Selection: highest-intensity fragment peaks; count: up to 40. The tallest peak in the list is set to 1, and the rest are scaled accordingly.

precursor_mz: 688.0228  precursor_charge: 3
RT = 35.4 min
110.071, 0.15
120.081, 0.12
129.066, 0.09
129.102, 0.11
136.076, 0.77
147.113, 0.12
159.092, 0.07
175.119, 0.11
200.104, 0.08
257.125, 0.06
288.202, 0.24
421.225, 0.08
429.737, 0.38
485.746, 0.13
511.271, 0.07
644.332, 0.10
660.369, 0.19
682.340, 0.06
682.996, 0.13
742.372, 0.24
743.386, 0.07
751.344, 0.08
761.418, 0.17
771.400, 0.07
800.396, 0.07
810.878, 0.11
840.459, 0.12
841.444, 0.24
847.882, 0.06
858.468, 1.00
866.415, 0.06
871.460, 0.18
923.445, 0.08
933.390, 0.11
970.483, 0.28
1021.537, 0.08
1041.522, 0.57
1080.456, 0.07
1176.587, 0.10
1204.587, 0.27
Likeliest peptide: VRVEEEVEAYPTGTVDLR
Probability: 0.99
Modified residues: none
Calculated mass: 2061.0378 Da
Matched intensity: 74%
Bond coverage: 9 of 17
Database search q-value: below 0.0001
Order not fixed by the main ion series: V1-E6, G13-D16
Fragment assignments:
  858.468 y8
  136.076 Imm-Y
  1041.522 b9
  429.737 y8(2+)
  970.483 b8
  1204.587 b10
  288.202 y2
  841.444 b7
  742.372 b6
  660.369 y6
  761.418 y7
  485.746 b8(2+)
  840.459 y8-H2O
  120.081 b2-NH3(2+)
  175.119 y1
  1176.587 a10
  421.225 b7(2+)
  1021.537 y9
  511.271 y9(2+)
  682.340 prec-NH3(3+)

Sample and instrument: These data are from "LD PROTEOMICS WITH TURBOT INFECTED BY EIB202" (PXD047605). The sample was sourced from Scophthalmus maximus. Experimental condition: material: liver lipid droplets; time: 48 hours post-injection; treatment: PBS injection (control). Digested with trypsin. Acquisition: HCD on Q Exactive HF.